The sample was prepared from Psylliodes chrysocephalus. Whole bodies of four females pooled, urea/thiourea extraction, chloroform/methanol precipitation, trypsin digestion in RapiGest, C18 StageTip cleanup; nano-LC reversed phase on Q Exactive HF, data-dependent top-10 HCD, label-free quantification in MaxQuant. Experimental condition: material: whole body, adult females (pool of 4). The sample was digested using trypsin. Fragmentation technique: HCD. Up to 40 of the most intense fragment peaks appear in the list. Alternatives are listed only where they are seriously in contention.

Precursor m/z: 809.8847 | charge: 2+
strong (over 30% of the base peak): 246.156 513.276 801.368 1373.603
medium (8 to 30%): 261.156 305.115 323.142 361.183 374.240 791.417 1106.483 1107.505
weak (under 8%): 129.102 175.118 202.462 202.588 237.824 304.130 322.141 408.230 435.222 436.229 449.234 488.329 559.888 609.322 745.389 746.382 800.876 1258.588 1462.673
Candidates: {"RLQDIGMQNSDDAR": "90%"}
Molecular formula: C63H107N23O25S
Monoisotopic mass: 1617.7529 Da
Intensity explained: 68%
Backbone bonds with an ion: 5 of 13
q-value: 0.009
Observed mass: 1617.755 Da
Peaks accounted for: y1 (175.118) | y2 (246.156) | y3 (361.183) | y10 (1106.483) | y13 (1462.673) | b4 (513.276) | b11 (1258.588) | b12 (1373.603) | prec-H2O++ (800.876) | prec-NH3++ (801.368)